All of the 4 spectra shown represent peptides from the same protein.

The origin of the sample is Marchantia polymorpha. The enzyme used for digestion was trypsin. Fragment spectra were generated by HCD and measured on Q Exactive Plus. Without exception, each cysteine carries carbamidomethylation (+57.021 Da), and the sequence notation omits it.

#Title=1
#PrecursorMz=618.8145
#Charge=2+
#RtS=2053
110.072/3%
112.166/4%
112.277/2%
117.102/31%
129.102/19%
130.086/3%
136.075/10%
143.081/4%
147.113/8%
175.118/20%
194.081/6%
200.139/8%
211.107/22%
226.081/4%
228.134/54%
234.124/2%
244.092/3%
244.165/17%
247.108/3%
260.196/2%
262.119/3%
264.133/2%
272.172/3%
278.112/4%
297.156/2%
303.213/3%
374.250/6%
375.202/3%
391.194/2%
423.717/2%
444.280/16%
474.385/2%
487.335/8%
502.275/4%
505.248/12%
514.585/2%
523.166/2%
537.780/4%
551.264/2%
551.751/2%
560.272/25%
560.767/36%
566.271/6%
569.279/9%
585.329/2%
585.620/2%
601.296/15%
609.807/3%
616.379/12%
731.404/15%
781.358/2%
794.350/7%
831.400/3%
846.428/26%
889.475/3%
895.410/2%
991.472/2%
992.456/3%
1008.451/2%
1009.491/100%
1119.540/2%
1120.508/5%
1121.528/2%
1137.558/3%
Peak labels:
| m/z | ion |
|---|---|
| 1009.491 | y8 |
| 228.134 | b2 |
| 560.767 | y9-NH3 2+ |
| 846.428 | y7 |
| 560.272 | y9-H2O 2+ |
| 211.107 | b2-NH3 |
| 175.118 | y1 |
| 731.404 | y6 |
| 616.379 | y5 |
| 505.248 | y8 2+ |
| 136.075 | imm Y |
| 569.279 | y9 2+ |
| 487.335 | y4 |
| 200.139 | a2 |
| 374.250 | y3 |
| 303.213 | y2 |
| 1137.558 | y9 |
| 609.807 | p-H2O 2+ |
| 992.456 | y8-NH3 |
| 391.194 | b3 |
| 1119.540 | y9-H2O |
| 991.472 | y8-H2O |
| 423.717 | y7 2+ |
| 523.166 | int. YDDE |
Peptide call: VQYDDELAKR
ID confidence: confident, 99%

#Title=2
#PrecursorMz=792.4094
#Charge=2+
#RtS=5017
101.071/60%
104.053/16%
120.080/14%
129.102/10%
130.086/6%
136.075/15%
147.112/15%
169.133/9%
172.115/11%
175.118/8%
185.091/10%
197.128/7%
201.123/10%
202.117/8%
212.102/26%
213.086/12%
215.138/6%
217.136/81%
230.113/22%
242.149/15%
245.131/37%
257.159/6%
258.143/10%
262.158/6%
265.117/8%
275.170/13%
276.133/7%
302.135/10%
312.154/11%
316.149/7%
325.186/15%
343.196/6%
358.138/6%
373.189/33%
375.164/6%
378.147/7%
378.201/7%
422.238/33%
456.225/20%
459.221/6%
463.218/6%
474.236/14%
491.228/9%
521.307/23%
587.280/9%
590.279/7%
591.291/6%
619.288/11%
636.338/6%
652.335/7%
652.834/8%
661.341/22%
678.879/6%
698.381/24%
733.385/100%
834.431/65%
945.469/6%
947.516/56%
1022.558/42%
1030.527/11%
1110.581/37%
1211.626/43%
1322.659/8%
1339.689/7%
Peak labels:
| m/z | ion |
|---|---|
| 733.385 | y6 |
| 217.136 | a2 |
| 834.431 | y7 |
| 101.071 | imm Q |
| 947.516 | y8 |
| 1211.626 | y10 |
| 245.131 | b2 |
| 1110.581 | y9 |
| 373.189 | b3 |
| 422.238 | y3 |
| 212.102 | int. QT-H2O |
| 521.307 | y4 |
| 661.341 | y11-H2O 2+ |
| 230.113 | int. QT |
| 456.225 | b4-H2O |
| 104.053 | imm M |
| 147.112 | y1 |
| 242.149 | int. LQ |
| 136.075 | imm Y |
| 325.186 | int. LQT-H2O |
| 120.080 | imm F |
| 474.236 | b4 |
| 275.170 | y2 |
| 213.086 | int. PD |
| 619.288 | b5-H2O |
| 312.154 | int. PDV |
| 129.102 | y1-H2O |
| 258.143 | y2-NH3 |
| 185.091 | int. PD-CO |
| 587.280 | int. PDVFQ |
| 1322.659 | y11-NH3 |
| 265.117 | int. TY |
| 202.117 | int. QT-CO |
| 197.128 | int. LT-H2O |
| 276.133 | int. FQ |
| 378.201 | int. TYL |
| 1339.689 | y11 |
| 130.086 | y1-NH3 |
| 636.338 | y5 |
| 215.138 | int. LT |
| 459.221 | int. PDVF |
| 257.159 | y2-H2O |
| 343.196 | int. LQT |
Peptide call: MLQTYLTPDVFQK
ID confidence: confident, 99%

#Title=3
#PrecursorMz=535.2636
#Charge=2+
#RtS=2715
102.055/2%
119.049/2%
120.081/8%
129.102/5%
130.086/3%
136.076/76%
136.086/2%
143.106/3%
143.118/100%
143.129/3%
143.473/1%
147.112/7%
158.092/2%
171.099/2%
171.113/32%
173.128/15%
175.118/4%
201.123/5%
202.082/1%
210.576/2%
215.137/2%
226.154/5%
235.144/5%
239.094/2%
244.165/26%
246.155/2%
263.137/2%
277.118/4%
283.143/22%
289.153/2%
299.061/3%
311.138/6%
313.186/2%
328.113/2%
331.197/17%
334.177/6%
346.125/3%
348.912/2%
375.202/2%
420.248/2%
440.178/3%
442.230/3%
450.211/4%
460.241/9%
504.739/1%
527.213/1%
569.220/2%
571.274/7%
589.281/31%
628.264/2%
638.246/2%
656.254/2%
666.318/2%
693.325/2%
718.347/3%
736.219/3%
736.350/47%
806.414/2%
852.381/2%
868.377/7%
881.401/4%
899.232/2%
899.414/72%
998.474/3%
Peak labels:
| m/z | ion |
|---|---|
| 143.118 | a2 |
| 136.076 | imm Y |
| 899.414 | y7 |
| 736.350 | y6 |
| 171.113 | b2 |
| 589.281 | y5 |
| 244.165 | y2 |
| 283.143 | int. YF-CO |
| 331.197 | y3 |
| 460.241 | y4 |
| 120.081 | imm F |
| 571.274 | y5-H2O |
| 147.112 | y1 |
| 311.138 | int. YF |
| 334.177 | b3 |
| 129.102 | y1-H2O |
| 226.154 | y2-H2O |
| 235.144 | int. VY-CO |
| 450.211 | y7 2+ |
| 881.401 | y7-H2O |
| 277.118 | int. FE |
| 442.230 | y4-H2O |
| 440.178 | int. YFE |
| 130.086 | y1-NH3 |
| 346.125 | int. EES |
| 718.347 | y6-H2O |
| 998.474 | y8 |
| 313.186 | y3-H2O |
| 328.113 | int. EES-H2O |
| 102.055 | imm E |
| 569.220 | int. YFEE |
| 263.137 | int. VY |
Peptide call: AVYFEESPK
ID confidence: confident, 99%

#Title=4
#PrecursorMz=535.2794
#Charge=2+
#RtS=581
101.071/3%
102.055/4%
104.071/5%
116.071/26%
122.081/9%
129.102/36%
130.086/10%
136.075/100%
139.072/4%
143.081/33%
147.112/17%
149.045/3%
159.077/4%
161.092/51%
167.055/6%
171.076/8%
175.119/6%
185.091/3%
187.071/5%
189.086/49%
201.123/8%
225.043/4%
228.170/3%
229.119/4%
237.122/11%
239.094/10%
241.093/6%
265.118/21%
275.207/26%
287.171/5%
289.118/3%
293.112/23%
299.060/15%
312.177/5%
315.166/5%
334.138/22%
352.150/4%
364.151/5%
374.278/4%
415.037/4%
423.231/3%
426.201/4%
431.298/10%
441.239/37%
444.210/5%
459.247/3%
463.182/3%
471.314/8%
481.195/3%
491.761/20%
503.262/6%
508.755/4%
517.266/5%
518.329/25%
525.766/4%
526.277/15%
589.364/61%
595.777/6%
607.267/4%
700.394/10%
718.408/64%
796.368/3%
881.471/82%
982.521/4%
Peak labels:
| m/z | ion |
|---|---|
| 136.075 | imm Y |
| 881.471 | y8 |
| 718.408 | y7 |
| 589.364 | y6 |
| 161.092 | a2 |
| 189.086 | b2 |
| 441.239 | y8 2+ |
| 129.102 | y1-H2O |
| 275.207 | y2 |
| 518.329 | y5 |
| 293.112 | int. YE |
| 334.138 | b3-H2O |
| 265.118 | int. TY |
| 491.761 | y9 2+ |
| 147.112 | y1 |
| 526.277 | p-H2O 2+ |
| 237.122 | int. TY-CO |
| 130.086 | y1-NH3 |
| 700.394 | y7-H2O |
| 431.298 | y4 |
| 171.076 | b2-H2O |
| 364.151 | int. YEA |
| 315.166 | int. ASGV |
| 374.278 | y3 |
| 982.521 | y9 |
| 159.077 | int. AS |
| 352.150 | b3 |
| 102.055 | imm E |
| 463.182 | b4-H2O |
| 481.195 | b4 |
| 228.170 | int. VK |
Peptide call: STYEASGVKK
ID confidence: confident, 99%

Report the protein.
Aminopeptidase (AXG93_1193s1200, A0A176WNE6).

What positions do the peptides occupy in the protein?
STYEASGVKK (165-174), AVYFEESPK (231-239), MLQTYLTPDVFQK (445-457), VQYDDELAKR (597-606).

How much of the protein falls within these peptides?
Coverage = 42/903 residues = 5%.